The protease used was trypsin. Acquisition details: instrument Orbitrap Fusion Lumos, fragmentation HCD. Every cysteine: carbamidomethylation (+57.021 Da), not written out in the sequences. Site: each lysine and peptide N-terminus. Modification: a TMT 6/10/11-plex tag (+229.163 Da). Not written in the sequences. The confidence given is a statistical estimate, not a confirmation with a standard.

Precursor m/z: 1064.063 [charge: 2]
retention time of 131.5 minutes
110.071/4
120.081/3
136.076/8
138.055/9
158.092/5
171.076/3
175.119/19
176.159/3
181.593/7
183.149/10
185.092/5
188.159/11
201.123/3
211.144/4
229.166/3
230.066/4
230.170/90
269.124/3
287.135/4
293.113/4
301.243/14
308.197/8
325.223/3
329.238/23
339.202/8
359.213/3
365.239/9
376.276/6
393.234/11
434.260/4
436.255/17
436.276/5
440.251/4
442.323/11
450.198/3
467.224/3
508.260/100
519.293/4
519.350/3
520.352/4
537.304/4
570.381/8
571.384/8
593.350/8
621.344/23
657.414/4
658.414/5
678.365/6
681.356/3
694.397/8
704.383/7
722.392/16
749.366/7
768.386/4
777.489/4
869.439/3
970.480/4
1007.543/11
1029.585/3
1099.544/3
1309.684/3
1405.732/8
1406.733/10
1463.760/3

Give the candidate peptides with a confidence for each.
YDLTPPIQTTSTLYER 99%

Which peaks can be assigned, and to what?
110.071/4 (?)
120.081/3 (?)
136.076/8 (imm(Y))
138.055/9 (?)
158.092/5 (y1-NH3)
171.076/3 (?)
175.119/19 (y1)
176.159/3 (?)
181.593/7 (?)
183.149/10 (?)
185.092/5 (?)
188.159/11 (?)
201.123/3 (?)
211.144/4 (?)
229.166/3 (?)
230.066/4 (?)
230.170/90 (intact tag)
269.124/3 (?)
287.135/4 (y2-NH3)
293.113/4 (?)
301.243/14 (?)
308.197/8 (int PPI)
325.223/3 (?)
329.238/23 (?)
339.202/8 (int PIQ)
359.213/3 (?)
365.239/9 (a1)
376.276/6 (?)
393.234/11 (b1)
434.260/4 (?)
436.255/17 (int PPIQ)
436.276/5 (?)
440.251/4 (int PIQT)
442.323/11 (?)
450.198/3 (y3-NH3)
467.224/3 (y3)
508.260/100 (b2)
519.293/4 (?)
519.350/3 (?)
520.352/4 (?)
537.304/4 (int PPIQT)
570.381/8 (?)
571.384/8 (?)
593.350/8 (a3)
621.344/23 (b3)
657.414/4 (?)
658.414/5 (?)
678.365/6 (?)
681.356/3 (y5)
694.397/8 (a4)
704.383/7 (b4-H2O)
722.392/16 (b4)
749.366/7 (?)
768.386/4 (y6)
777.489/4 (?)
869.439/3 (y7)
970.480/4 (y8)
1007.543/11 (?)
1029.585/3 (b7)
1099.544/3 (?)
1309.684/3 (?)
1405.732/8 (y12)
1406.733/10 (y12 M+1)
1463.760/3 (?)

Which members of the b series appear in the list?
b1, b2, b3, b4 and b7.

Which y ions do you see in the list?
y1, y3, y5, y6, y7, y8 and y12.

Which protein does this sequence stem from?
Transmembrane protein 214 (TMEM214, A0A8D1D404), residues 45 to 60 (other genes whose proteins hold it: 1).